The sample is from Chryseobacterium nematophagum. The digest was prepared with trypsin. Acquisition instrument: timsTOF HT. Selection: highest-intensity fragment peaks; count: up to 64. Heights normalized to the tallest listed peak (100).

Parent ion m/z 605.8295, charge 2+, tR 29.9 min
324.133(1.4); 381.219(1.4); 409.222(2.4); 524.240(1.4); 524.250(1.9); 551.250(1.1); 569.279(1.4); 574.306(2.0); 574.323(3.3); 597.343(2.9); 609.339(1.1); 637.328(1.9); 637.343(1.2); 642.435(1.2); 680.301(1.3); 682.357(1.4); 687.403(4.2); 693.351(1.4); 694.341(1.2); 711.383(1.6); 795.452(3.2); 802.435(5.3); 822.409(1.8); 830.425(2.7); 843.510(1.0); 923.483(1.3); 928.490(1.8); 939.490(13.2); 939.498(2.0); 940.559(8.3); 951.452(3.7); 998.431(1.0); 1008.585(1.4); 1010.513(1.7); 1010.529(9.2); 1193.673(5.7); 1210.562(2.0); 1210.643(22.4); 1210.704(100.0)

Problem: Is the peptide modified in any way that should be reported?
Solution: No reportable modification.

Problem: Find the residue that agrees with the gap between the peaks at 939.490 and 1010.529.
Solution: A residue mass of 71.037, that of alanine (A), matches the observed gap of 71.039.

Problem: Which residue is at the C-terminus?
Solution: Lysine, K.

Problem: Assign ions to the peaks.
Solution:
| m/z | ion |
|---|---|
| 324.133 | internal AHD |
| 409.222 | b4 |
| 524.250 | b5 |
| 574.323 | y5 |
| 609.339 | a6 |
| 637.328 | b6 |
| 687.403 | y6 |
| 694.341 | b7 |
| 802.435 | y7 |
| 822.409 | b8 |
| 939.490 | y8 |
| 951.452 | b9 |
| 1010.529 | y9 |
| 1210.643 | parent |

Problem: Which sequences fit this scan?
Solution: SLAHDIGQELK
How sure: almost certain
Alternative assignments: nothing close

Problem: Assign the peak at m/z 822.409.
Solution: For m/z 822.409, the assignment is b8: the first 8 residues (SLAHDIGQ), charge 1+.

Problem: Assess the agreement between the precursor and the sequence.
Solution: The theoretical m/z is 605.8250, which gives an error of +7.5 ppm.

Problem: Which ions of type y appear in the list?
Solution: y5, y6, y7, y8 and y9.

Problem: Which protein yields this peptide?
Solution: tRNA pseudouridine synthase B (truB, A0A3M7TKQ2), residues 187 to 197.